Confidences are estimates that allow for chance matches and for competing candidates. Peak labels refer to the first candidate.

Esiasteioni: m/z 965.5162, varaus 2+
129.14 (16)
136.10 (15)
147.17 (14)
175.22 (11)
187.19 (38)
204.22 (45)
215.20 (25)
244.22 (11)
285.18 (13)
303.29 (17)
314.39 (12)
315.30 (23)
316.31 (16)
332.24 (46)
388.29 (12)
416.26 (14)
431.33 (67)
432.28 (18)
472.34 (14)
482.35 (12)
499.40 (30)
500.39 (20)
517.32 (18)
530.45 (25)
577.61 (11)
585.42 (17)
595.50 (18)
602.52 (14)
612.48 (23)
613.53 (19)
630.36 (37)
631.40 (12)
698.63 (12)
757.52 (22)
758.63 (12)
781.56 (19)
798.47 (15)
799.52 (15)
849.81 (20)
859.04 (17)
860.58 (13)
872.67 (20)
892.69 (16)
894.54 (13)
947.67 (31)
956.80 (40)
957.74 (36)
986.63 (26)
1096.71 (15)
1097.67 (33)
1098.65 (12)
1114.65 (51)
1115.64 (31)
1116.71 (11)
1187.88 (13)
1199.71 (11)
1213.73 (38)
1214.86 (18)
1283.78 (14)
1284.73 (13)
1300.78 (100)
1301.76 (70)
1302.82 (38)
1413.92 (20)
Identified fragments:
147.17  y1
204.22  y2
332.24  y3
431.33  y4
530.45  y5
757.52  y7
872.67  y8
986.63  y9
1114.65  y10
1213.73  y11
1300.78  y12
1413.92  y13
215.20  b2
517.32  b5
630.36  b6
129.14  y1-H2O
315.30  y3-NH3
1097.67  y10-NH3
1283.78  y12-NH3
698.63  y13-H2O++
499.40  b5-H2O
612.48  b6-H2O
798.47  b8-H2O
187.19  a2
602.52  a6
956.80  prec-H2O++
432.28  y4 13C
631.40  b6 13C
758.63  y7 13C
1098.65  y10-NH3 13C
1115.64  y10 13C
1214.86  y11 13C
1284.73  y12-NH3 13C
1301.76  y12 13C
Plausible peptides:
1) TITSNISVQNDNLVVQGK | very high
Chemical formula: C81H140N24O30
Calculated monoisotopic mass: 1929.0167 Da
Bond coverage: 13 of 17
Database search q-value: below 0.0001
Neutral mass: 1929.018 Da

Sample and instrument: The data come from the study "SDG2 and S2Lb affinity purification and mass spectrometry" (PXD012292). Sample species: Arabidopsis thaliana. Conditions of this sample: material: seedlings; time: 10 days old. Enzyme used for proteolysis: trypsin. Acquisition instrument: Orbitrap Fusion. Fragment tolerance: 0.5 m/z.